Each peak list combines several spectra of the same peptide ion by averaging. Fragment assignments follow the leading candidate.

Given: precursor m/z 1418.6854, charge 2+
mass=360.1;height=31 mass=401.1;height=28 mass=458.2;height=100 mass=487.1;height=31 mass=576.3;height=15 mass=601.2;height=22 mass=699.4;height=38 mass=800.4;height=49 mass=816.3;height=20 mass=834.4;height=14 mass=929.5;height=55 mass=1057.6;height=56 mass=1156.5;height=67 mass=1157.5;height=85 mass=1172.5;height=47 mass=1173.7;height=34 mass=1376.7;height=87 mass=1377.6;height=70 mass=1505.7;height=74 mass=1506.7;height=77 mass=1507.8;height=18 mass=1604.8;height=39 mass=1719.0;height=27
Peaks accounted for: 401.1 (b3), 458.2 (y4), 699.4 (y7), 800.4 (y8), 929.5 (y9), 1057.6 (y10), 1172.5 (y11), 1173.7 (y11 M+1), 1376.7 (y13), 1377.6 (y13 M+1), 1505.7 (y14), 1506.7 (y14 M+1), 1604.8 (y15)
Interpretation: WVDGSTNTEELVEGFDQETAAVVLAR
How sure: 0.90
Modified residues: none; Elemental formula: C123H190N32O45; Monoisotopic mass: 2835.3563 Da; Backbone bonds with an ion: 10 of 25

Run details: Sample: Zea mays. Fragmentation was carried out by HCD. Low-resolution MS/MS; allow 0.5 m/z on fragment masses.